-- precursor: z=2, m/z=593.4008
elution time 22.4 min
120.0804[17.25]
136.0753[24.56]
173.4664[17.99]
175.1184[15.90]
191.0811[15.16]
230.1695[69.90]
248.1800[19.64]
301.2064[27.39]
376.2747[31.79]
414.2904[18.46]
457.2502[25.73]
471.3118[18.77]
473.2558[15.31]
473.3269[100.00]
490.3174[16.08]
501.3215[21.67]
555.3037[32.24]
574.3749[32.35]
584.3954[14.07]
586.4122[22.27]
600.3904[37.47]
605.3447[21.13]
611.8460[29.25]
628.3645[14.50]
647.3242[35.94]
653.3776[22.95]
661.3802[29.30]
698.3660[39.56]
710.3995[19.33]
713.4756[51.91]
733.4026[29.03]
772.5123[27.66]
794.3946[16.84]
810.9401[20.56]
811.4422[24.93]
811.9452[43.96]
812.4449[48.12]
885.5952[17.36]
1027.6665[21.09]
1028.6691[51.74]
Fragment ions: intact tag (230.1695), y1 (376.2747), b2 (414.2904), y2 (473.3269), parent-H2O²⁺ (584.3954), b5 (713.4756), y5 (772.5123)
Sequence: [+229.1629]-IATVVPK[+229.1629] (prob. 0.55); else [+229.1629]-AITVVPK[+229.1629] (prob. 0.20)
Two adjacent residues could be the other way round.
Observed mass: 1184.787 Da

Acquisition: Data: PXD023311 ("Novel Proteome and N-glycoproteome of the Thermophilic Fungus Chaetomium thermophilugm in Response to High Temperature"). The sample analysed here came from Thermochaetoides thermophila. Recorded for this sample: strain: CGMCC 3.17990; material: mycelium; medium: CCM medium; time: 3 days growth; temperature: 30, 50 and 55 °C mixed in one TMT set; fraction: 9. The peptides result from digestion with trypsin. Tandem mass spectra were obtained on Q Exactive Plus by means of HCD fragmentation.